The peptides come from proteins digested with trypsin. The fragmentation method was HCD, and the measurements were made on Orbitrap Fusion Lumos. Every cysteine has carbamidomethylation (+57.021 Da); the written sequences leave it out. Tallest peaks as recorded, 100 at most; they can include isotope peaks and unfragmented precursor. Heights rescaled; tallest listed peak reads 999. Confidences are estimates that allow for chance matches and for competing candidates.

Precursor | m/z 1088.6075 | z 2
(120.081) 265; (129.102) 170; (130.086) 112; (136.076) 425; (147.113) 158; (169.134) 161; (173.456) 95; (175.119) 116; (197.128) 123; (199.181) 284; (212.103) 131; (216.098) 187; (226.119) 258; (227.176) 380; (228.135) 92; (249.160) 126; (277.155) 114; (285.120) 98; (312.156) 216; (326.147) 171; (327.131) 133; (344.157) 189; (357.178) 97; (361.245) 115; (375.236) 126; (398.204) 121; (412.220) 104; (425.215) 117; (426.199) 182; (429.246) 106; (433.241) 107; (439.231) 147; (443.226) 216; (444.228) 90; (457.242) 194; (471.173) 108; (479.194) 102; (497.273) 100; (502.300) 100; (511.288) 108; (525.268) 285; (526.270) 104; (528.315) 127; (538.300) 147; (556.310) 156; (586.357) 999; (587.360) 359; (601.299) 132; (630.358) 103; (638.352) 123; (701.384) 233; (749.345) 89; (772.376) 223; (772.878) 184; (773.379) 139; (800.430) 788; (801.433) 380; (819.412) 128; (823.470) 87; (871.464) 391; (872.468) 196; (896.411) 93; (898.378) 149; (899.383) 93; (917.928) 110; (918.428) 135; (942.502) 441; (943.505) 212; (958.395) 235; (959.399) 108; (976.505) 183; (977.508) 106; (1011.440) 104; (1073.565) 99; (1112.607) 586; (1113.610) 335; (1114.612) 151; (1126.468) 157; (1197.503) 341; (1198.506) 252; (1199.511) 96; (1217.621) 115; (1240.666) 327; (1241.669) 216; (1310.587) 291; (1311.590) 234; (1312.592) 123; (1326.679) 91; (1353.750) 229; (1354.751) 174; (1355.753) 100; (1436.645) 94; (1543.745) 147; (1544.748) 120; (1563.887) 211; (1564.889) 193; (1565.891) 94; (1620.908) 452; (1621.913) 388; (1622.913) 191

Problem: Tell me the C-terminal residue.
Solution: Arginine, symbol R.

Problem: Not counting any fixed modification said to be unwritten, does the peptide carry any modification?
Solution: No modification to report.

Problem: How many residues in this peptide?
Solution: Peptide length = 23 residues.

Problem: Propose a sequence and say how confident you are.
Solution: LSGAGAVGPILQGLAAPVNDLSR
Certainty: 99%
Lower-ranked matches: none

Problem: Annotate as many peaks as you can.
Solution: 175.119 y1, 216.098 internal-SGA, 228.135 internal-GAV, 375.236 y3, 426.199 internal-PVND, 429.246 a6, 439.231 b6-18, 457.242 b6, 528.315 a7, 538.300 b7-18, 556.310 b7, 800.430 y7, 801.433 y7+i, 823.470 b10, 871.464 y8, 872.468 y8+i, 942.502 y9, 943.505 y9+i, 1112.607 y11, 1113.610 y11+i, 1114.612 y11+2i, 1240.666 y12, 1241.669 y12+i, 1353.750 y13, 1354.751 y13+i, 1355.753 y13+2i, 1563.887 y15, 1564.889 y15+i, 1565.891 y15+2i, 1620.908 y16, 1621.913 y16+i, 1622.913 y16+2i